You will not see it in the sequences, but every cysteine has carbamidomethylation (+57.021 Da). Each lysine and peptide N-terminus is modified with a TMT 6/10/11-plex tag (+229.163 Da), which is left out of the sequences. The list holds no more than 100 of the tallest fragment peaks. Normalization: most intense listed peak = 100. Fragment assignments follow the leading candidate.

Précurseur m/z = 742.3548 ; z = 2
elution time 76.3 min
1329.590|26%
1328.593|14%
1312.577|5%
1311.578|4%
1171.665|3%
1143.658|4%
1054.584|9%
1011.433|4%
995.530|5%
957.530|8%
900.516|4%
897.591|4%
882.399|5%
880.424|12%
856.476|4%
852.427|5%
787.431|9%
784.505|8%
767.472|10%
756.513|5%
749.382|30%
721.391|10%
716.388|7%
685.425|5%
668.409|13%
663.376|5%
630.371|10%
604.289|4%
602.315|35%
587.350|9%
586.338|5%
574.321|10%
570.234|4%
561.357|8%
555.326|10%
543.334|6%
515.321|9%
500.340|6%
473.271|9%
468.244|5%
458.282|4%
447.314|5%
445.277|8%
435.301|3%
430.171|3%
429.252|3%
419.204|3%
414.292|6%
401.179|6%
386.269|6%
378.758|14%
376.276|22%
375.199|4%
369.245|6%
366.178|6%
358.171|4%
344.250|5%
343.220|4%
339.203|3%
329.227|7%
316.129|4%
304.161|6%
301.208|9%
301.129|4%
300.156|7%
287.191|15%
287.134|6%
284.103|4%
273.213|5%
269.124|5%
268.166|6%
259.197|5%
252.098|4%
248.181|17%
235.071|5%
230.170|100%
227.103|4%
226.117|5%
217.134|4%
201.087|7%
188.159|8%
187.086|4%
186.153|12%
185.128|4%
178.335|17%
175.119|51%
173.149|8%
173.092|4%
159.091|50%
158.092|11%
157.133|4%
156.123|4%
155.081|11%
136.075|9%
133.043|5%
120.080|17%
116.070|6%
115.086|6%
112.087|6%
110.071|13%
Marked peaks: 175.119 = y1, 304.161 = y2, 604.289 = y4, 882.399 = y6, 1011.433 = y7, 287.191 = b1, 473.271 = b2, 602.315 = b3, 749.382 = b4, 880.424 = b5, 158.092 = y1-NH3, 287.134 = y2-NH3, 401.179 = y3-NH3, 259.197 = a1, 445.277 = a2, 574.321 = a3, 721.391 = a4, 852.427 = a5, 430.171 = int WNE, 112.087 = imm. R-NH3, 120.080 = imm. F, 159.091 = imm. W, 230.170 = intact tag
ID: GWEFMWNER (prob. 99%)
Molecular formula: C66[13C]4H95N16[15N]O17S
Explained intensity: 43%
Residues whose order the peaks leave open: W6-N7
Probably co-isolated: RWLVLCNPGLAEVIAER (3+), giving 375.199 = y3, 587.350 = y5, 716.388 = y6, 784.505 = b4, 787.431 = y7, 897.591 = b5, 900.516 = y8, 957.530 = y9, 1054.584 = y10, 1171.665 = b7

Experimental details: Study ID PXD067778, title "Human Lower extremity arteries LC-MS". Material from Homo sapiens was analysed. Recorded for this sample: material: lower extremity artery. Cleaved with trypsin. The instrument was TripleTOF 5600, and the fragmentation method was HCD.